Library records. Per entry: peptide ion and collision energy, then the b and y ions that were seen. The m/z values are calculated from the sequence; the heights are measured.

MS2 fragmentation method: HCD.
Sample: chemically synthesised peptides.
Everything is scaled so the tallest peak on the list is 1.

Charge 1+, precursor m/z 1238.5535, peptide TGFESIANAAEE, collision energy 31
-----
- 148.060   0.080 y1
- 159.076   0.070 b2
- 306.145   0.550 b3
- 348.140   0.180 y3
- 419.177   0.110 y4
- 435.187   0.970 b4
- 522.219   0.800 b5
- 604.257   0.220 y6
- 635.304   0.330 b6
- 706.341   0.410 b7
- 717.341   0.060 y7
- 820.384   0.210 b8
- 891.421   1.000 b9
- 962.458   0.180 b10
-----

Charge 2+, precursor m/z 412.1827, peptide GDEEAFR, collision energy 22
-----
- 173.056   0.580 b2
- 175.119   0.200 y1
- 302.098   0.180 b3
- 322.187   0.410 y2
- 326.158   0.150 y5²⁺
- 383.672   0.130 y6²⁺
- 393.224   1.000 y3
- 431.141   0.050 b4
- 502.178   0.020 b5
- 522.267   0.790 y4
- 651.310   0.700 y5
-----

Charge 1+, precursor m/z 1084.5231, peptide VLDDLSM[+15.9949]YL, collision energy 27
-----
- 213.160   0.230 b2
- 295.165   0.350 y2
- 328.187   0.230 b3
- 442.201   0.670 y3
- 443.214   1.000 b4
- 529.233   0.620 y4
- 556.298   0.540 b5
- 642.317   0.150 y5
- 643.330   0.410 b6
- 757.344   0.080 y6
- 790.365   0.860 b7
- 872.371   0.120 y7
- 953.428   0.670 b8
- 985.455   0.070 y8
-----

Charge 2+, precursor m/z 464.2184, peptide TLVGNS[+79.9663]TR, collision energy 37
-----
- 175.119   0.510 y1
- 215.139   1.000 b2
- 276.167   0.500 y2
- 371.229   0.020 b4
- 443.165   0.030 y3
- 557.208   0.040 y4
- 614.229   0.360 y5
- 713.298   0.240 y6
-----

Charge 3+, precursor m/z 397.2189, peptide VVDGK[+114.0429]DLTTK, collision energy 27
-----
- 147.113   0.300 y1
- 175.108   0.010 y3²⁺
- 199.144   0.520 b2
- 248.160   0.390 y2
- 314.171   0.060 b3
- 349.208   0.560 y3
- 371.193   0.010 b4
- 410.232   0.500 y6²⁺
- 421.224   0.030 b7²⁺
- 438.743   0.410 y7²⁺
- 462.292   0.340 y4
- 496.256   0.550 y8²⁺
- 545.791   0.320 y9²⁺
- 577.319   1.000 y5
- 728.357   0.010 b6
- 819.457   0.170 y6
- 841.441   0.020 b7
- 876.479   0.270 y7
- 991.505   0.220 y8
-----

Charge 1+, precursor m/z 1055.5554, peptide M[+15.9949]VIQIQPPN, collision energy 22
-----
- 230.114   0.040 y2
- 247.111   0.020 b2
- 327.166   0.770 y3
- 360.195   0.050 b3
- 455.225   0.190 y4
- 488.254   0.130 b4
- 568.309   0.030 y5
- 601.338   0.310 b5
- 696.367   0.080 y6
- 729.396   1.000 b6
- 809.452   0.030 y7
- 826.449   0.090 b7
- 923.502   0.020 b8
-----

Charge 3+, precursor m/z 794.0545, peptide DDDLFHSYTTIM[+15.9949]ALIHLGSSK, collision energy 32
-----
- 147.113   0.130 y1
- 231.061   0.200 b2
- 234.145   0.110 y2
- 314.674   0.130 y6²⁺
- 321.177   0.110 y3
- 346.088   0.640 b3
- 371.216   0.200 y7²⁺
- 378.198   0.460 y4
- 427.758   0.090 y8²⁺
- 459.172   0.280 b4
- 463.277   0.080 y9²⁺
- 491.282   0.510 y5
- 536.795   0.190 y10²⁺
- 593.337   0.080 y11²⁺
- 628.341   1.000 y6
- 654.791   0.080 b11²⁺
- 728.308   0.120 b12²⁺
- 741.425   0.810 y7
- 743.299   0.250 b6
- 775.916   0.070 y14²⁺
- 819.432   0.100 y15²⁺
- 830.332   0.170 b7
- 854.509   0.390 y8
- 887.961   0.250 y16²⁺
- 925.547   0.620 y9
- 945.441   0.110 b16²⁺
- 961.496   0.110 y17²⁺
- 993.395   0.140 b8
- 1072.582   0.590 y10
- 1094.443   0.170 b9
- 1195.490   0.260 b10
- 1286.714   0.080 y12
- 1308.574   0.120 b11
-----

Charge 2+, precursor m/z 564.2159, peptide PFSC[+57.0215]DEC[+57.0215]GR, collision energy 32
-----
- 175.119   0.020 y1
- 232.140   0.020 y2
- 245.128   0.210 b2
- 332.160   0.070 b3
- 392.171   0.060 y3
- 398.639   0.030 y6²⁺
- 515.690   0.020 y8²⁺
- 521.214   0.140 y4
- 607.218   0.020 b5
- 636.241   0.120 y5
- 796.271   0.180 y6
- 883.303   1.000 y7
- 1030.372   0.490 y8
-----

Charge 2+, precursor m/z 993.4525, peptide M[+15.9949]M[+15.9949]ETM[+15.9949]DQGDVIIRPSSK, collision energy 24
-----
- 295.078   0.350 b2
- 418.230   0.660 y4
- 424.121   0.120 b3
- 525.168   0.140 b4
- 574.331   0.940 y5
- 687.415   0.480 y6
- 787.231   0.490 b6
- 800.499   0.490 y7
- 846.417   0.210 y15²⁺
- 899.567   0.640 y8
- 915.289   0.140 b7
- 1071.616   0.420 y10
- 1087.338   0.200 b9
- 1186.406   0.170 b10
- 1199.674   1.000 y11
- 1299.490   0.160 b11
- 1314.701   0.330 y12
- 1412.574   0.170 b12
- 1461.737   0.120 y13
- 1562.784   0.150 y14
- 1568.675   0.160 b13
-----

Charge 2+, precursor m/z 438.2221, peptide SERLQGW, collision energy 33
-----
- 205.097   0.720 y1
- 217.082   0.180 b2
- 262.119   0.680 y2
- 373.183   0.720 b3
- 486.267   0.420 b4
- 614.326   1.000 b5
- 659.362   0.310 y5
- 671.347   0.750 b6
- 788.405   0.100 y6
-----